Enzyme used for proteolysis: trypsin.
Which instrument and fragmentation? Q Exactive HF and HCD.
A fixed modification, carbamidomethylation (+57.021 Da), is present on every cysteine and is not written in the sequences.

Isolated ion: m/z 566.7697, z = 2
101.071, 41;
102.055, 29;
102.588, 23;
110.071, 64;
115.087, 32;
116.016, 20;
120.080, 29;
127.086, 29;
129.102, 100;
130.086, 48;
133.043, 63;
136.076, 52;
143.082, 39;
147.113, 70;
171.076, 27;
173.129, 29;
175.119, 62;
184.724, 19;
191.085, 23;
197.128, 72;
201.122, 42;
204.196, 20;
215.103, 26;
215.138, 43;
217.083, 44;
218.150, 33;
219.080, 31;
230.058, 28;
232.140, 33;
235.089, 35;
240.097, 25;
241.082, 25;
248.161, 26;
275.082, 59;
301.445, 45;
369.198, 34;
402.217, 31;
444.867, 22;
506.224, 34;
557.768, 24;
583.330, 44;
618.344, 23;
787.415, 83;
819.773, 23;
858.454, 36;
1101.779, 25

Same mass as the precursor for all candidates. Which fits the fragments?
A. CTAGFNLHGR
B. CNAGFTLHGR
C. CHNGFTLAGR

Pick B, CNAGFTLHGR. The matched b and y ions number 3 for A, 7 for B and 2 for C.

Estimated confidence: 99%
Fragment annotation:
* 110.07 = imm H
* 120.08 = imm F
* 133.04 = a1
* 175.12 = y1
* 232.14 = y2
* 275.08 = b2
* 369.20 = y3
* 557.77 = parent-H2O^2
* 583.33 = y5
* 787.42 = y7
* 858.45 = y8